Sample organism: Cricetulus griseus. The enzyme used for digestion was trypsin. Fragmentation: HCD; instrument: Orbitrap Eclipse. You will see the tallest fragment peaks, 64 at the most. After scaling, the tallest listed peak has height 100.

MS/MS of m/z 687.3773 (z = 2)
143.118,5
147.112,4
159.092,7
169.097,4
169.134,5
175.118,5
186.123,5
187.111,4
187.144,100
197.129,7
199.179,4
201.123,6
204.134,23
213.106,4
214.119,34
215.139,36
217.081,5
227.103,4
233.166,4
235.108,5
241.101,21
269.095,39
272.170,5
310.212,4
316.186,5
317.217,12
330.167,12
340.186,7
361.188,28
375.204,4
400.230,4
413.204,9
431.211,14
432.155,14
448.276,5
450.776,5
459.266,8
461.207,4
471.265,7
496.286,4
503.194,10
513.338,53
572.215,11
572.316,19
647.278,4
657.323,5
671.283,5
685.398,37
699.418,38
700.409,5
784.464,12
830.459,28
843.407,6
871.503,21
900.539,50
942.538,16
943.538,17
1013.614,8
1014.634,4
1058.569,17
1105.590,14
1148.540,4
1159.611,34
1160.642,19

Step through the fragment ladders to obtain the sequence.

Precursor m/z = 687.3773, charge = 2+, neutral mass = 1372.740 Da.

From a start of water plus a proton (19.018), the y ions read from the C-terminal end:
y1 147.112: +128.094 = K
y2 204.134: +57.022 = G
y3 317.217: +113.083 = L/I
y5 513.338: +196.121 = possibly P + V
y6 699.418: +186.080 = W
y7 830.459: +131.041 = M
y8 943.538: +113.079 = L/I
y9 1058.569: +115.031 = D
y10 1159.611: +101.042 = T
What is left from the last y ion to MH+: 214.14 = possibly L/I + T

We read the b series from the N-terminus, starting from a proton (1.007):
b2 215.139: +214.132 = possibly L/I + T
b3 316.186: +101.047 = T
b4 431.211: +115.025 = D

From these steps alone: [214.132 Da]TDLMW[196.121 Da]LGK. Mass does not tell L from I, so L stands for either.

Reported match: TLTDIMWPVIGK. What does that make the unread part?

Gap 214.132 -> TL (214.132)
Gap 196.121 -> PV (196.121)
Its calculated mass is 1372.742 Da, and the precursor gives 1372.740.

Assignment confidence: 99%
Marked peaks:
y1+	147.112
imm W	159.092
y2-H2O+	186.123
a2+	187.144
b2-H2O+	197.129
y2+	204.134
b2+	215.139
int(TD)	217.081
int(PVI)	310.212
b3+	316.186
y3+	317.217
int(LTD)	330.167
b4-H2O+	413.204
b4+	431.211
int(TDIM)	461.207
y5+	513.338
b6-H2O+	657.323
y6+	699.418
y7+	830.459
b7-H2O+	843.407
y8+	943.538
y9+	1058.569
y10+	1159.611